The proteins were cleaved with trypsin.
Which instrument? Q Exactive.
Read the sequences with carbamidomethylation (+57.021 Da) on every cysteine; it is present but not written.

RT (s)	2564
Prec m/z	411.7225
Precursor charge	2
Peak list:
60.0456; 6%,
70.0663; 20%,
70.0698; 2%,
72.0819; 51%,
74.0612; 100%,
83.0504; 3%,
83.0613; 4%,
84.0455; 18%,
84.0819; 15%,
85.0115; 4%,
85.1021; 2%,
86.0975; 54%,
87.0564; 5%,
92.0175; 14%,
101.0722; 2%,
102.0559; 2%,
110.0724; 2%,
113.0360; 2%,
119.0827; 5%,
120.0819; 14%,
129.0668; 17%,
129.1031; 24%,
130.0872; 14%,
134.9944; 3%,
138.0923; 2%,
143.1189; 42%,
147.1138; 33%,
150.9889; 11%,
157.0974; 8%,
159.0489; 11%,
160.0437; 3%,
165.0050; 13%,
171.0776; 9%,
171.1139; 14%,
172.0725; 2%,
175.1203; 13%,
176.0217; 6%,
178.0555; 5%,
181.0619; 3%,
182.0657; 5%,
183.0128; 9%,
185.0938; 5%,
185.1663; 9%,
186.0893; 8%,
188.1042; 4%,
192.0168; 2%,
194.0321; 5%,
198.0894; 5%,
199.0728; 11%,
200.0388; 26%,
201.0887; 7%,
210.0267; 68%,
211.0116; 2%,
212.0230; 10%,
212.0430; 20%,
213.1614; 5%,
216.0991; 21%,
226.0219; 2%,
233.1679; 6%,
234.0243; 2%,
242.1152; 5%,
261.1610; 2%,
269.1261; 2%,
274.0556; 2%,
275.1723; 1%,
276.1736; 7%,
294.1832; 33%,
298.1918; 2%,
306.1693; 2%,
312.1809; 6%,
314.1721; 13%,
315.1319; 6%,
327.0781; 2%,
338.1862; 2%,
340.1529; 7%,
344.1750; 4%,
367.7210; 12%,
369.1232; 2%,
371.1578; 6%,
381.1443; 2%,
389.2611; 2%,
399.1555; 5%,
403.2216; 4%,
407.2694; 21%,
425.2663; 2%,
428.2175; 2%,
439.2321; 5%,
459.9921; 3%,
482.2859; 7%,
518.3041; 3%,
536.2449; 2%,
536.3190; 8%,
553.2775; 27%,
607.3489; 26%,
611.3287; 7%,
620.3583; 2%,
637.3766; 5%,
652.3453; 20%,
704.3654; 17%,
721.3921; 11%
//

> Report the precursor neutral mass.
It is 821.430 Da, since (m/z − 1.00728) × 2 gives that value.

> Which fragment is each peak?
147.1138 -> y1 +K, 294.1832 -> y2 +F, 407.2694 -> y3 +L, 607.3489 -> y5 +AE, 721.3921 -> y6 +N, 216.0991 -> b2 +TN, 129.1031 -> y1-H2O, 130.0872 -> y1-NH3, 276.1736 -> y2-H2O, 518.3041 -> y4-H2O, 704.3654 -> y6-NH3, 198.0894 -> b2-H2O, 199.0728 -> b2-NH3, 269.1261 -> b3-H2O, 399.1555 -> b4-NH3, 74.0612 -> a1, 188.1042 -> a2, 314.1721 -> AEL internal, 315.1319 -> NAE internal, 428.2175 -> NAEL internal, 84.0455 -> immonium E-H2O, 84.0819 -> immonium K-NH3, 86.0975 -> immonium L/I, 87.0564 -> immonium N, 102.0559 -> immonium E, 120.0819 -> immonium F

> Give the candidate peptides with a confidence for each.
1. TNAELFK (prob. 98%)